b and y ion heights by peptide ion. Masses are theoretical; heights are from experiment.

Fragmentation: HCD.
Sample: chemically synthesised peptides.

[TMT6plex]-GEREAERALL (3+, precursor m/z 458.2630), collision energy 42
132.102 68 (y1)
245.186 17 (y2)
286.671 41 (b3 2+)
287.192 44 (b1)
351.193 27 (b4 2+)
386.711 34 (b5 2+)
401.227 10 (y7 2+)
416.234 76 (b2)
451.232 100 (b6 2+)
472.324 24 (y4)
479.277 15 (y8 2+)
529.283 12 (b7 2+)
564.802 2 (b8 2+)
601.367 24 (y5)
672.404 51 (y6)
801.446 27 (y7)
901.458 15 (b6)

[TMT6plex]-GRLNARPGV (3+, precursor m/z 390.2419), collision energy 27
118.086 31 (y1)
222.150 56 (b2 2+)
272.160 100 (y3)
278.692 6 (b3 2+)
335.714 28 (b4 2+)
363.716 6 (y7 2+)
371.232 50 (b5 2+)
441.767 31 (y8 2+)
449.283 34 (b6 2+)
499.299 69 (y5)
613.342 47 (y6)
726.426 22 (y7)

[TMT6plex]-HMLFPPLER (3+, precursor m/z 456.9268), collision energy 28
175.119 5 (y1)
249.638 13 (b2 2+)
257.653 7 (y4 2+)
306.179 100 (y5 2+)
367.229 23 (b1)
379.713 10 (y6 2+)
417.246 2 (y3)
498.270 36 (b2)
514.298 41 (y4)
611.351 92 (y5)
758.420 23 (y6)

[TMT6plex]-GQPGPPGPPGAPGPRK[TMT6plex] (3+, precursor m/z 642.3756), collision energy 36
287.192 19 (b1)
315.218 1 (y3 2+)
376.276 7 (y1)
392.256 9 (y5 2+)
415.250 81 (b2)
427.774 2 (y6 2+)
504.811 4 (y8 2+)
512.303 3 (b3)
553.338 20 (y9 2+)
569.324 40 (b4)
581.848 9 (y10 2+)
630.375 24 (y11 2+)
666.377 4 (b5)
678.901 53 (y12 2+)
707.412 23 (y13 2+)
755.938 100 (y14 2+)
775.425 2 (b15 2+)
783.504 11 (y5)
820.451 25 (b7)
854.541 2 (y6)
911.562 3 (y7)
1008.615 13 (y8)
1071.578 2 (b10)
1105.668 10 (y9)
1142.616 6 (b11)
1162.689 8 (y10)
1259.742 18 (y11)
1356.795 5 (y12)
1413.816 3 (y13)
1510.869 2 (y14)

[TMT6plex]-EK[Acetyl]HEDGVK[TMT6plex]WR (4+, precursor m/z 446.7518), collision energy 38
175.119 24 (y1)
265.163 1 (b2 2+)
333.692 36 (b3 2+)
359.213 40 (b1)
359.732 7 (y3 2+)
361.198 6 (y2)
398.214 15 (b4 2+)
409.266 2 (y4 2+)
419.230 14 (y8 3+)
437.777 100 (y5 2+)
455.727 20 (b5 2+)
475.270 9 (b8 3+)
475.932 9 (y9 3+)
484.238 13 (b6 2+)
495.290 61 (y6 2+)
529.318 71 (b2)
533.772 1 (b7 2+)
537.296 5 (b9 3+)
559.811 76 (y7 2+)
628.341 17 (y8 2+)
666.377 10 (b3)
713.394 2 (y9 2+)
874.546 1 (y5)

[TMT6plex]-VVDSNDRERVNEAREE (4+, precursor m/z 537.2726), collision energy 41
148.060 10 (y1)
329.239 58 (b1)
428.307 36 (b2)
429.885 32 (y10 3+)
433.204 7 (y3)
434.232 6 (b9 3+)
501.752 14 (y8 2+)
504.241 35 (y4)
505.269 70 (b11 3+)
535.252 87 (y13 3+)
543.334 100 (b3)
548.283 13 (b12 3+)
566.273 14 (y9 2+)
571.962 7 (b13 3+)
572.793 6 (b8 2+)
606.617 6 (y15 3+)
630.366 12 (b4)
633.284 13 (y5)
644.324 5 (y10 2+)
747.327 17 (y6)
846.395 9 (y7)
859.436 12 (b6)

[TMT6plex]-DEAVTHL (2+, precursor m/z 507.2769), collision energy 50
269.161 18 (y2)
345.197 39 (b1)
370.208 1 (y3)
474.240 97 (b2)
545.277 100 (b3)
644.345 25 (b4)
745.393 3 (b5)

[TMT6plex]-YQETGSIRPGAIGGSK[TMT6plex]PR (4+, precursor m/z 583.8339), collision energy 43
175.119 30 (y1)
272.172 25 (y2)
390.238 7 (y10 3+)
393.234 28 (b1)
415.756 11 (y6 2+)
472.298 5 (y7 2+)
479.967 3 (y12 3+)
507.816 7 (y8 2+)
521.292 34 (b2)
527.984 4 (y14 3+)
536.327 23 (y9 2+)
561.667 23 (y15 3+)
582.814 18 (b8 2+)
584.854 100 (y10 2+)
604.681 3 (y16 3+)
647.367 17 (y17 3+)
650.335 34 (b3)
659.851 4 (b10 2+)
662.904 3 (y11 2+)
687.721 14 (b16 3+)
695.370 21 (b11 2+)
720.072 13 (b17 3+)
751.382 10 (b4)
751.912 2 (b12 2+)
762.962 2 (y13 2+)
773.483 4 (y5)
780.423 2 (b13 2+)
791.473 11 (y14 2+)
808.404 15 (b5)
830.505 15 (y6)
841.997 17 (y15 2+)
852.449 3 (b15 2+)
895.436 23 (b6)
906.518 17 (y16 2+)
943.589 7 (y7)
970.547 15 (y17 2+)
1008.520 5 (b7)
1071.647 4 (y9)
1168.700 13 (y10)